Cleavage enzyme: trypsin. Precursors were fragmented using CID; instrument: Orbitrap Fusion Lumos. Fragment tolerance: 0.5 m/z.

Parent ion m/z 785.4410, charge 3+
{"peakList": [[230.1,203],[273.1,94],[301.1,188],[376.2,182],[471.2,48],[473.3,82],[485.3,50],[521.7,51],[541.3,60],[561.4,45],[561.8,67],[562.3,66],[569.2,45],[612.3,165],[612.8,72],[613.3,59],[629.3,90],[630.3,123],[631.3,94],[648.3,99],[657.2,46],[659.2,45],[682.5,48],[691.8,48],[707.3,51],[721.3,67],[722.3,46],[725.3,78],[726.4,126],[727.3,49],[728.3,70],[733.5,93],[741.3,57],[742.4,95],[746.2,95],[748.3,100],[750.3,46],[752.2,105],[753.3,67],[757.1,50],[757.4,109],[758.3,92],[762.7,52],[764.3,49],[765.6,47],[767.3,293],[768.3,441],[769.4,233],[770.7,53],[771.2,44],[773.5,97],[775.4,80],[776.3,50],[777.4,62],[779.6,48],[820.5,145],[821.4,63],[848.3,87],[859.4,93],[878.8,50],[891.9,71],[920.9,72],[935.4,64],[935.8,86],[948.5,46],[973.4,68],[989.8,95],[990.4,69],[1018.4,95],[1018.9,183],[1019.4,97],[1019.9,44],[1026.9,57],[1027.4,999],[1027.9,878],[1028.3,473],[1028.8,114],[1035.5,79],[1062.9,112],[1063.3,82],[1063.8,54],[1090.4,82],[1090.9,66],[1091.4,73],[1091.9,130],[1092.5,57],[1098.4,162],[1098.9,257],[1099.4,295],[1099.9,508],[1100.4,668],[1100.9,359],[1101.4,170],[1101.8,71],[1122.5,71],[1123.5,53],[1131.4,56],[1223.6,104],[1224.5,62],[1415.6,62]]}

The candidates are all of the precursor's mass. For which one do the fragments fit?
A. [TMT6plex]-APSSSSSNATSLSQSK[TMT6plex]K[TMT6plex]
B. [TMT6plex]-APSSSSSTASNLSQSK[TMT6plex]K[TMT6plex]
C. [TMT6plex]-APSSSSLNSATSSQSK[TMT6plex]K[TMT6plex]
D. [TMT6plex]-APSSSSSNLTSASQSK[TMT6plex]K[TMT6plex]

Candidate C. Count the b and y ions that match: 15 for A, 15 for B, 24 for C and 15 for D.

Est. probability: 99%
Ion assignments:
- 376.2: y1 +K[TMT6plex]
- 733.5: y2 +K[TMT6plex]
- 820.5: y3 +S
- 948.5: y4 +Q
- 1035.5: y5 +S
- 1122.5: y6 +S
- 1223.6: y7 +T
- 612.3: y7(2+)
- 648.3: y8(2+) +A
- 748.3: y10(2+) +NS
- 848.3: y12(2+) +SL
- 891.9: y13(2+) +S
- 935.8: y14(2+) +S
- 1027.4: y16(2+) +PS
- 301.1: b1 +[TMT6plex]-A
- 485.3: b3 +PS
- 659.2: b5 +SS
- 746.2: b6 +S
- 859.4: b7 +L
- 973.4: b8 +N
- 1131.4: b10 +SA
- 768.3: b14(2+)
- 989.8: b16(2+) +SK[TMT6plex]
- 728.3: b6-H2O
- 273.1: a1
- 821.4: y3+i
- 1123.5: y6+i
- 1224.5: y7+i